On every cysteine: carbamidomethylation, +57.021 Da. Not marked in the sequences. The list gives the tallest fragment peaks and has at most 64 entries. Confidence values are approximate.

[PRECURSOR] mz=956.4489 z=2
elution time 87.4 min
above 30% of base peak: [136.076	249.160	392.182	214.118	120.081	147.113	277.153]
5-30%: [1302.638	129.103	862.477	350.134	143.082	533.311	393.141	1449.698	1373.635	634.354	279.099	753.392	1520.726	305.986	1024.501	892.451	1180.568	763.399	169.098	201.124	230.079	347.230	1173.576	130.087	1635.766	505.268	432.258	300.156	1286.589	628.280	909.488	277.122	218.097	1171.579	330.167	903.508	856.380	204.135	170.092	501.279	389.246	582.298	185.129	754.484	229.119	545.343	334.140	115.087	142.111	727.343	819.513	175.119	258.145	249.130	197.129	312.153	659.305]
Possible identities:
- IYDAFEN[Ammonia-loss]DVVETWTVK (0.70)
Peaks accounted for: 120.081 imm(F), 129.103 y1-H2O, 130.087 y1-NH3, 136.076 imm(Y), 147.113 y1, 201.124 internal-TV, 229.119 internal-VE, 249.160 a2, 277.153 b2, 279.099 internal-YD, 330.167 internal-VET, 334.140 internal-DAF, 347.230 y3, 350.134 internal-YDA, 392.182 b3, 533.311 y4, 634.354 y5, 763.399 y6, 862.477 y7, 1173.576 y10, 1302.638 y11, 1449.698 y12, 1520.726 y13, 1635.766 y14

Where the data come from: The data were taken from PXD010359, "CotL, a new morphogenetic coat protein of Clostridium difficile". Species of origin: Clostridioides difficile 630. The sample: strain: 630; material: spores; extract: total spore proteins, urea 8 M. Protease for the digest: trypsin. Acquisition: HCD on Q Exactive HF.